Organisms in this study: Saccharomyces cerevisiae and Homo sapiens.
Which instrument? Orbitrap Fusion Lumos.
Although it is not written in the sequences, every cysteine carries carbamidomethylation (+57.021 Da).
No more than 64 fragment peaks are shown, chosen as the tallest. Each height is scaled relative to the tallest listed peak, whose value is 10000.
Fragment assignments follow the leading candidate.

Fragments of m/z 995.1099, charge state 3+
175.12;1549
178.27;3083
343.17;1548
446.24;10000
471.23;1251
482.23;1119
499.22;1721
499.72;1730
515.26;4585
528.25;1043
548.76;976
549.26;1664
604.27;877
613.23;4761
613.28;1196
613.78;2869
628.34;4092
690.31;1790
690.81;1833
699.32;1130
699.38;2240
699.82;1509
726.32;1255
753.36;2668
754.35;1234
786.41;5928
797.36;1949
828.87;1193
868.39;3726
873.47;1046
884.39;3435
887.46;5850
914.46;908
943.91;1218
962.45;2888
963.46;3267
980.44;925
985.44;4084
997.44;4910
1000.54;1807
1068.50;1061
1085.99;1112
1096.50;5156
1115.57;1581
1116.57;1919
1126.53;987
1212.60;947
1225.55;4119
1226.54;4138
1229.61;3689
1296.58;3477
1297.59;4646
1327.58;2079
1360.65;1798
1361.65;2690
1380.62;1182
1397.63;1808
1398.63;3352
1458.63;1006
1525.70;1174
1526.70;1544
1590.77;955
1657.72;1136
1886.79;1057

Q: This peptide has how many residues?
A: 27 residues long.

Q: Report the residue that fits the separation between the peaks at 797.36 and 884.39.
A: Delta = 87.03; match: serine (S) (residue mass 87.03).

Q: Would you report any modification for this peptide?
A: Affirmative: phosphorylation on S23.

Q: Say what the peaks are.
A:
m/z 175.12: y1
m/z 343.17: b3
m/z 446.24: y4
m/z 471.23: b4
m/z 499.22: b9++
m/z 499.72: b9++ 13C
m/z 515.26: y5-H3PO4
m/z 528.25: b5
m/z 548.76: b10++
m/z 604.27: b11-H2O++
m/z 613.23: y5
m/z 613.28: b11++
m/z 628.34: y6-H3PO4
m/z 690.31: b13-H2O++
m/z 690.81: b13-NH3++
m/z 699.32: b13++
m/z 699.38: y7-H3PO4
m/z 699.82: b13++ 13C
m/z 726.32: y6
m/z 753.36: b7
m/z 754.35: b14-H2O++
m/z 786.41: y8-H3PO4
m/z 797.36: y7
m/z 828.87: b15++
m/z 868.39: b8
m/z 884.39: y8
m/z 887.46: y9-H3PO4
m/z 962.45: precursor-H3PO4+++
m/z 985.44: y9
m/z 997.44: b9
m/z 1000.54: y10-H3PO4
m/z 1068.50: a10
m/z 1096.50: b10
m/z 1115.57: y11-H3PO4
m/z 1116.57: y11-H3PO4 13C
m/z 1225.55: b11
m/z 1226.54: b11 13C
m/z 1229.61: y12-H3PO4
m/z 1296.58: b12
m/z 1297.59: b12 13C
m/z 1327.58: y12
m/z 1360.65: y13-H3PO4
m/z 1361.65: y13-H3PO4 13C
m/z 1397.63: b13
m/z 1458.63: y13
m/z 1525.70: b14
m/z 1526.70: b14 13C

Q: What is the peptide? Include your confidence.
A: RADQGPQDEVEATQMNDLTSAIS(+79.97)PSSR
Estimated confidence: 0.99